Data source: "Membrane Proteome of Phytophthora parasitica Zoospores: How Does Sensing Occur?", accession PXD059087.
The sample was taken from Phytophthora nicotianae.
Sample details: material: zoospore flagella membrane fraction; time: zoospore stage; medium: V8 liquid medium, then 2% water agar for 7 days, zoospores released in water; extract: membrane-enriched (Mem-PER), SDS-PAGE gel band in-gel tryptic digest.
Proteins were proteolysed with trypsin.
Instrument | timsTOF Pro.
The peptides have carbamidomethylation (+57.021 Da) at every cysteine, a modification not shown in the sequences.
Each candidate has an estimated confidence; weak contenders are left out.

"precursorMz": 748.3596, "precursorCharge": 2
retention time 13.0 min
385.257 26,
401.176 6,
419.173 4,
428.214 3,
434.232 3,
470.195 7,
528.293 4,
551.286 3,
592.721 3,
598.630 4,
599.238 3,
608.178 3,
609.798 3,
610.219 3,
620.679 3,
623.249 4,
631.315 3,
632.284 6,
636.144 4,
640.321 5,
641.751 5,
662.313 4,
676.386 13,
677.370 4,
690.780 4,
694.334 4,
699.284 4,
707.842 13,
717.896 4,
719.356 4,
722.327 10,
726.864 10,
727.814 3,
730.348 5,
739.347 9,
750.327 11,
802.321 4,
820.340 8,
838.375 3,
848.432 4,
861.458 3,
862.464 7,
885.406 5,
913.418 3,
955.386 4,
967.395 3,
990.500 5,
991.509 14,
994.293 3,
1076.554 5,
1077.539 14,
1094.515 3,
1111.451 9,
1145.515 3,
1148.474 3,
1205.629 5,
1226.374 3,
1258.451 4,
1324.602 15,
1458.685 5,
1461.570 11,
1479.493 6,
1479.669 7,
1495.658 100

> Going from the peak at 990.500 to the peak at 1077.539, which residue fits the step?
The step is 87.039; serine (S) has residue mass 87.032 and matches it.

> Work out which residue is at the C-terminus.
Arginine [R].

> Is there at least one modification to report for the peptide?
No, there is none to report.

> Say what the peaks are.
y3	385.257
y5	676.386
y7	861.458
y8	990.500
y9	1077.539
y11++	640.321
b4	419.173
b8	820.340
b10	1111.451
y11-H2O++	631.315
b8-H2O	802.321
prec-H2O++	739.347

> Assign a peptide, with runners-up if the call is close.
ESTTSENAYQPIR
Confidence in the match: 0.99